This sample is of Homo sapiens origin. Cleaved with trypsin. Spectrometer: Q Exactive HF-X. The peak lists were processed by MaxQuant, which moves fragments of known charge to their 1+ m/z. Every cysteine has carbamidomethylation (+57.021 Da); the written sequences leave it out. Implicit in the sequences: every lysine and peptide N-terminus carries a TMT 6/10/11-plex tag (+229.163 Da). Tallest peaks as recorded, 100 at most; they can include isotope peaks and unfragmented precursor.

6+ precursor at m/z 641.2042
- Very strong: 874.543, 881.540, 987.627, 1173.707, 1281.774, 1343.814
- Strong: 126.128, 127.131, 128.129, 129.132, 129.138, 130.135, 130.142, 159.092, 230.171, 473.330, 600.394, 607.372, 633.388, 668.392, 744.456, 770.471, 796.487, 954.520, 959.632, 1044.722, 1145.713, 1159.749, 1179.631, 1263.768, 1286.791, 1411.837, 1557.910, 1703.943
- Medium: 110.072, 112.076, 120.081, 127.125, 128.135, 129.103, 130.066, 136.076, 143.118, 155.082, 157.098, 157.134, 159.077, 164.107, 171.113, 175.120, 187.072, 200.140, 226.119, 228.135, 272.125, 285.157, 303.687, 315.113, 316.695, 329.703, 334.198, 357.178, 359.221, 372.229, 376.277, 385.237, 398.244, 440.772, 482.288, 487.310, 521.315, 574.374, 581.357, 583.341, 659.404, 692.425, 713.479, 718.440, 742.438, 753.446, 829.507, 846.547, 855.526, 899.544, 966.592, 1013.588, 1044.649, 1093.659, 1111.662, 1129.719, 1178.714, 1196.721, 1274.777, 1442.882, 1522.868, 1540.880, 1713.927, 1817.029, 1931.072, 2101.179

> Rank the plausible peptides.
KGTELWLGVDALGLNIYEHDDKLTPK
Confidence: confident, 99%

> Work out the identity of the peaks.
m/z 110.072: immonium H
m/z 126.128: reporter ion
m/z 127.125: reporter ion
m/z 127.131: reporter ion
m/z 128.129: reporter ion
m/z 128.135: reporter ion
m/z 129.103: GV-CO internal
m/z 129.132: reporter ion
m/z 129.138: reporter ion
m/z 130.135: reporter ion
m/z 130.142: reporter ion
m/z 136.076: immonium Y
m/z 143.118: LG-CO internal
m/z 157.098: GV internal
m/z 159.077: GT internal
m/z 159.092: immonium W
m/z 171.113: LG internal
m/z 187.072: DA internal
m/z 200.140: LN-CO internal
m/z 228.135: LN internal
m/z 230.171: cleaved tag
m/z 272.125: GVD internal
m/z 285.157: GLN internal
m/z 357.178: DALG internal
m/z 376.277: y1
m/z 398.244: LGLN internal
m/z 473.330: y2
m/z 574.374: y3
m/z 846.547: a4
m/z 874.543: b4
m/z 959.632: a5
m/z 987.627: b5
m/z 1013.588: b15(2+)
m/z 1044.722: y5
m/z 1145.713: a6
m/z 1159.749: y6
m/z 1173.707: b6
m/z 1274.777: y7
m/z 1286.791: b7
m/z 1343.814: b8
m/z 1411.837: y8
m/z 1442.882: b9
m/z 1522.868: y9-H2O
m/z 1540.880: y9
m/z 1557.910: b10
m/z 1703.943: y10
m/z 1817.029: y11
m/z 1931.072: y12
m/z 2101.179: y14

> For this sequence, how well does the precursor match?
Referenced to the computed m/z of 641.2040, the error is +0.4 ppm.

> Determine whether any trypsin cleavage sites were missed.
Yes; the enzyme missed 2, after K1 and K22.

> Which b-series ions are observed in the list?
b4, b5, b6, b7, b8, b9, b10 and b15.

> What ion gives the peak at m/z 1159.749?
You are looking at y6 at m/z 1159.749, which corresponds to the last 6 residues (DKLTPK), charge 1+.